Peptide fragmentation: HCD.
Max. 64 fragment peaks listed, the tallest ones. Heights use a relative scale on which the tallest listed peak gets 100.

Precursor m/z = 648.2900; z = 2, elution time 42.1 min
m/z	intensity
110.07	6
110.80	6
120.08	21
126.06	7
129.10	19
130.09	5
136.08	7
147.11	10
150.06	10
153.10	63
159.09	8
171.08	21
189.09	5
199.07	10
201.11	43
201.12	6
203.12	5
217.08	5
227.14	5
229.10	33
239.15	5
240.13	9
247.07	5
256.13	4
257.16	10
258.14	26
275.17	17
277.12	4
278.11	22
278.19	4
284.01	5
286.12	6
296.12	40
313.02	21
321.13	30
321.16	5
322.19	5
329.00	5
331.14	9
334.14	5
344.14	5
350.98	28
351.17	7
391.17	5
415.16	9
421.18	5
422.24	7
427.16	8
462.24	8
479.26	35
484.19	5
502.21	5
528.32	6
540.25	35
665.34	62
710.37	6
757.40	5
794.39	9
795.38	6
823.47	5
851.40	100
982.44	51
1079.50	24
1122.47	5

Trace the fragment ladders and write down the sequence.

The precursor at m/z 648.2900 with charge 2+ has a neutral mass of 1294.565 Da.

y series read C-terminus first; origin at water plus a proton (19.018):
y1 147.11: +128.09 = K
y2 275.17: +128.06 = Q
y3 422.24: +147.07 = F
y4 479.26: +57.02 = G
y5 665.34: +186.08 = W
y6 794.39: +129.05 = E
y7 851.40: +57.01 = G
y8 982.44: +131.04 = M
y9 1079.50: +97.06 = P
Remainder from the last y ion to MH+: 216.07 = a gap, perhaps D + T, or E + S

So far the sequence reads [gap 216.07]PMGEWGFQK, with masses in place of the unread parts.

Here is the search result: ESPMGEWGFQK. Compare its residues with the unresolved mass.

216.07 Da is ES, whose residues add up to 216.075.
Calculated mass 1294.565 Da; observed 1294.565 Da.

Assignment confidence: 99%
Fragment assignments: 147.11 y1, 275.17 y2, 422.24 y3, 479.26 y4, 665.34 y5, 794.39 y6, 851.40 y7, 982.44 y8, 1079.50 y9, 540.25 y9^2, 217.08 b2, 129.10 y1-H2O, 130.09 y1-NH3, 257.16 y2-H2O, 258.14 y2-NH3, 462.24 y4-NH3, 199.07 b2-H2O, 296.12 b3-H2O, 427.16 b4-H2O, 484.19 b5-H2O, 189.09 a2, 201.11 internal-PM-CO, 229.10 internal-PM, 286.12 internal-PMG, 391.17 internal-WGF, 415.16 internal-PMGE, 120.08 Imm-F, 159.09 Imm-W